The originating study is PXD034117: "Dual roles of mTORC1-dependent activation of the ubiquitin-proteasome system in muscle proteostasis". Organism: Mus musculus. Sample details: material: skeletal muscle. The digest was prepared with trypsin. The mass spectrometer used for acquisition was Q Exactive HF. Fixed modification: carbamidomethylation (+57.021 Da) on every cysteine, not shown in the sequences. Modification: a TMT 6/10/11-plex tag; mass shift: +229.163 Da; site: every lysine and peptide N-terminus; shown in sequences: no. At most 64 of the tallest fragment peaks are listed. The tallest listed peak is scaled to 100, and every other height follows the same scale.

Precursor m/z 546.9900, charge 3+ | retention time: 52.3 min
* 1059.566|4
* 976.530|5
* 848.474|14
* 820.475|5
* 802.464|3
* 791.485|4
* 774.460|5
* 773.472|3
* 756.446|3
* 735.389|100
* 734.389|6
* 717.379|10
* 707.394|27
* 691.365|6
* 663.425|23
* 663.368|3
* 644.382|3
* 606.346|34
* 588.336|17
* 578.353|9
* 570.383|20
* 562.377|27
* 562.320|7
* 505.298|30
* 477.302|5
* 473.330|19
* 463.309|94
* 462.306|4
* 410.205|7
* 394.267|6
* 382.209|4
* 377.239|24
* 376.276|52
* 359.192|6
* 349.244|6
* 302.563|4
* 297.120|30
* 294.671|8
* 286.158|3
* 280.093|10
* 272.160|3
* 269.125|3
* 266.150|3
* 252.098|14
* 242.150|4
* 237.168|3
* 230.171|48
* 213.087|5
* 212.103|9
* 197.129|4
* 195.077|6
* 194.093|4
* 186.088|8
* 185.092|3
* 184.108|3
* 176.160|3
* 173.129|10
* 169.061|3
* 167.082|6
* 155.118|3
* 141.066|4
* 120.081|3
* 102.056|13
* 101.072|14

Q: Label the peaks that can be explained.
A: 376.276 (y1+), 463.309 (y2+), 562.377 (y3+), 663.425 (y4+), 791.485 (y5+), 377.239 (b1+), 505.298 (b2+), 606.346 (b3+), 735.389 (b4+), 848.474 (b5+), 976.530 (b6+), 773.472 (y5-H2O+), 774.460 (y5-NH3+), 588.336 (b3-H2O+), 717.379 (b4-H2O+), 1059.566 (b7-H2O+), 349.244 (a1+), 477.302 (a2+), 578.353 (a3+), 707.394 (a4+), 820.475 (a5+), 242.150 (internal IQ), 101.072 (Imm-Q), 102.056 (Imm-E), 120.081 (Imm-F), 230.171 (intact tag)

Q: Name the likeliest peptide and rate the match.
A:
1. FQTEIQTVSK (confidence 0.99)